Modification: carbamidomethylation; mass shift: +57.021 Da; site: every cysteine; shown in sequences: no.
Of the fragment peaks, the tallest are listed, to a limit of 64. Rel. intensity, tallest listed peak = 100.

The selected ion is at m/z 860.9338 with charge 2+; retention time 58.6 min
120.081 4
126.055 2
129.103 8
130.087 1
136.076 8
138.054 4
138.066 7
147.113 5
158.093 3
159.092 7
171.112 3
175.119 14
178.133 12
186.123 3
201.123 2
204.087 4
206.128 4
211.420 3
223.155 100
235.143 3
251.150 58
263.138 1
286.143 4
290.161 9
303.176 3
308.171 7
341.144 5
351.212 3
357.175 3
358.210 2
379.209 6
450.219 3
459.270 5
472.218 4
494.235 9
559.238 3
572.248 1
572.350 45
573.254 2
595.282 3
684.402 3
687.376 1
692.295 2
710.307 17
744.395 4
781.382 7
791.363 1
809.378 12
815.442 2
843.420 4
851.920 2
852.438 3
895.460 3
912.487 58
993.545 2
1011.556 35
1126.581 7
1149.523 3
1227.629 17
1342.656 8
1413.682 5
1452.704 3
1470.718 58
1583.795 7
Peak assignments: 303.176 y3, 459.270 y5, 572.350 y6, 687.376 y7, 744.395 y8, 815.442 y9, 912.487 y10, 1011.556 y11, 1126.581 y12, 1227.629 y13, 1342.656 y14, 1413.682 y15, 1470.718 y16, 1583.795 y17, 251.150 b2, 308.171 b3, 379.209 b4, 494.235 b5, 595.282 b6, 710.307 b7, 809.378 b8, 1149.523 b12, 895.460 y10-NH3, 993.545 y11-H2O, 1452.704 y16-H2O, 290.161 b3-H2O, 692.295 b7-H2O, 791.363 b8-H2O, 223.155 a2, 351.212 a4, 781.382 a8, 851.920 parent-H2O++, 171.112 int IG, 341.144 int PAGD, 357.175 int IGAD
Shortlist:
- HIGADTDVPAGDIGVGGR[+14.0157] 0.30
- HLGADTDVPAGDIGVGGR[+14.0157] 0.15
These differ only by I and L, which have the same mass.
Observed mass: 1719.853 Da

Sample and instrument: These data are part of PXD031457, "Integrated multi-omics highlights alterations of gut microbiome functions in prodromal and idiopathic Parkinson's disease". Sample conditions: organism: human gut metagenome; material: feces. The protease here was trypsin. Instrument of acquisition: Q Exactive HF.